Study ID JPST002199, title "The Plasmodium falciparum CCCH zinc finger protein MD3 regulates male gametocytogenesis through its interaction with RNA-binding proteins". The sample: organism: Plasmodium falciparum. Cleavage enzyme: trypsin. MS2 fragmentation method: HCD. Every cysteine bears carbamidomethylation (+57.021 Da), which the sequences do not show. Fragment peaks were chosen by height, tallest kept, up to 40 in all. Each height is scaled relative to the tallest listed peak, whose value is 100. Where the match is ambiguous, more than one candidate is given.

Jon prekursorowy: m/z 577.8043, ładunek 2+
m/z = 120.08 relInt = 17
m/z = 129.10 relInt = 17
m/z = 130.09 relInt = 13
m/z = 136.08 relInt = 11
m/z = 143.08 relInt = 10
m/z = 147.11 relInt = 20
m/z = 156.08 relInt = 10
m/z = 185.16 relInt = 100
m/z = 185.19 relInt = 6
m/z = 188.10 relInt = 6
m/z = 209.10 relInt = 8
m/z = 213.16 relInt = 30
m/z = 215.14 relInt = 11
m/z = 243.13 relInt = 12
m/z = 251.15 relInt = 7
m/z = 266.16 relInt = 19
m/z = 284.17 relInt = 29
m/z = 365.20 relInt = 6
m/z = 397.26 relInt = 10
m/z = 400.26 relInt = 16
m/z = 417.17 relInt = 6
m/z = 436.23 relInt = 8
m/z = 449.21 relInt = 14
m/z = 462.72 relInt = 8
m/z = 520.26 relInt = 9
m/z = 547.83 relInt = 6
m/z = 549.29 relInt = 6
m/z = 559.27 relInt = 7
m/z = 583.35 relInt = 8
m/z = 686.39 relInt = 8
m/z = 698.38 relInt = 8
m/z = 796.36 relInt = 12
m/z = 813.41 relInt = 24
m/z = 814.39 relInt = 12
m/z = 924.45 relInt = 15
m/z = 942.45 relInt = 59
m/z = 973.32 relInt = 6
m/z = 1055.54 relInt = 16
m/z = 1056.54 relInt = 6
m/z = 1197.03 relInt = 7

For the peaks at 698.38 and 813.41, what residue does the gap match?
Difference 115.03, in line with aspartate (D) (residue mass 115.03).

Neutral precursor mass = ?
1153.594 Da, the result of (m/z minus 1.00728) times 2.

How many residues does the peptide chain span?
A total of 10 residues.

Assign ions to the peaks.
147.11 → y1
284.17 → y2
397.26 → y3
583.35 → y5
698.38 → y6
813.41 → y7
942.45 → y8
1055.54 → y9
213.16 → b2
129.10 → y1-H2O
130.09 → y1-NH3
266.16 → y2-H2O
924.45 → y8-H2O
462.72 → y8-H2O²⁺
185.16 → a2
215.14 → internal-LE-CO
243.13 → internal-LE
251.15 → internal-LH

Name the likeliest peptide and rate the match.
VLEDDSVLHK
Confidence: high
Competing matches: none close

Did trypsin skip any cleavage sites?
The peptide contains none.

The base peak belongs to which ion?
The peak at m/z 185.16 is a2: the first 2 residues (VL), charge 1+, minus CO.